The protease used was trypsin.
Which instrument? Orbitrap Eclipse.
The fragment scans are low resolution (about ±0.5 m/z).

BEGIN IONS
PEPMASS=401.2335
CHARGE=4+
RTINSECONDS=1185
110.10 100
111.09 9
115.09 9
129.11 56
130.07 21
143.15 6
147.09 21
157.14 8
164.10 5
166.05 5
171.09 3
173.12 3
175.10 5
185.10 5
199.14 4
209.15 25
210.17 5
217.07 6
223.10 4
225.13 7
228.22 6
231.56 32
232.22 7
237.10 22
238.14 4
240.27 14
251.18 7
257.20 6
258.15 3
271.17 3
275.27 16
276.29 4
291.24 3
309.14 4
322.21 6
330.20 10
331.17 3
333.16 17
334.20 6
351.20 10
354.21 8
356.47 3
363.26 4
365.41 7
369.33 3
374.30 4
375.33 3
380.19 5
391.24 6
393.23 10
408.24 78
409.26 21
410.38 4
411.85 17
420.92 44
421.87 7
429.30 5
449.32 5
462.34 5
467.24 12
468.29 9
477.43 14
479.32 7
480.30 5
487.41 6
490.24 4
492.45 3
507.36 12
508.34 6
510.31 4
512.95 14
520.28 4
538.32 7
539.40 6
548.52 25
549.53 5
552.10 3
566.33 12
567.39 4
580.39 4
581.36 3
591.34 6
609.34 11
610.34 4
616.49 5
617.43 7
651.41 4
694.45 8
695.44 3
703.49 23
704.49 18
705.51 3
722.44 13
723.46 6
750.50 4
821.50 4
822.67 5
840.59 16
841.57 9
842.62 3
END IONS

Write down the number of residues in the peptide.
It contains 15 residues.

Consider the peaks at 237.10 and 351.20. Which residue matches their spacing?
The two peaks differ by 114.10; this matches asparagine (N), residue mass 114.04.

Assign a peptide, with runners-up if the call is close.
HVNGVAAIHSELVKK (0.99)

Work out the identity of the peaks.
147.09 y1 | 275.27 y2 | 374.30 y3 | 487.41 y4 | 616.49 y5 | 703.49 y6 | 840.59 y7 | 420.92 y7^2+ | 477.43 y8^2+ | 512.95 y9^2+ | 548.52 y10^2+ | 237.10 b2 | 351.20 b3 | 408.24 b4 | 507.36 b5 | 129.11 y1-18 | 333.16 b3-18 | 391.24 b4-17 | 209.15 a2 | 110.10 imm. H | 409.26 b4 isotope | 841.57 y7 isotope

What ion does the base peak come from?
Ion imm. H is the peak at m/z 110.10: the immonium ion of histidine.

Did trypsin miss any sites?
1 (after K14).

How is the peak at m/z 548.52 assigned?
That's y10^2+ at m/z 548.52, in other words the last 10 residues (AAIHSELVKK), charge 2+.

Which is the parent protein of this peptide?
Alpha-1,4 glucan phosphorylase (TGME49_310670, S8EYF4), residues 493 to 507.